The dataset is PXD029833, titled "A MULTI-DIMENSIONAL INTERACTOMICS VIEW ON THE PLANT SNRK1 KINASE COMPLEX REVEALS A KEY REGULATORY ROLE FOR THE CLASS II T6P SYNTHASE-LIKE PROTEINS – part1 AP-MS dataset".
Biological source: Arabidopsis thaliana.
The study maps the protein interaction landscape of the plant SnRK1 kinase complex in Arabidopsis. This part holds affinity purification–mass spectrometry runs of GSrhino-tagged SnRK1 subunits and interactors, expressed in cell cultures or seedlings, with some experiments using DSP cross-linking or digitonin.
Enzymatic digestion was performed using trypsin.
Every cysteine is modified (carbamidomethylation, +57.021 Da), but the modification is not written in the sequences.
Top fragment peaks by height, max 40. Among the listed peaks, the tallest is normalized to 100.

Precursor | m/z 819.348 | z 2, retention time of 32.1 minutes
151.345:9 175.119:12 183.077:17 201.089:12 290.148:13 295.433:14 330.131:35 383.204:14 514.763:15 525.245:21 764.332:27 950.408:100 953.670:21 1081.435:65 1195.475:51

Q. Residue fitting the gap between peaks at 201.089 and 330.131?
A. Peak-to-peak difference 129.042; matches glutamate (E), residue mass 129.043.

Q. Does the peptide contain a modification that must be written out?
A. Nope.

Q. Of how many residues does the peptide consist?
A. The peptide has 14 residues.

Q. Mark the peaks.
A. 175.119 [y1 +R]; 290.148 [y2 +D]; 764.332 [y6]; 950.408 [y8 +GE]; 1081.435 [y9 +M]; 1195.475 [y10 +N]; 201.089 [b2 +EA]; 330.131 [b3 +E]; 183.077 [b2-H2O]

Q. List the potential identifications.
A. EAELNMGENSCIDR
Confidence: 0.99

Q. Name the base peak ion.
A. Assignment for m/z 950.408: y8, i.e. the last 8 residues (GENSCIDR), charge 1+.

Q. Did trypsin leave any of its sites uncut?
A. It has none.

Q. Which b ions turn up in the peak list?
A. b2 and b3.

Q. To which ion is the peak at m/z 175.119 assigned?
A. m/z 175.119 corresponds to y1, i.e. the last residue (R), charge 1+.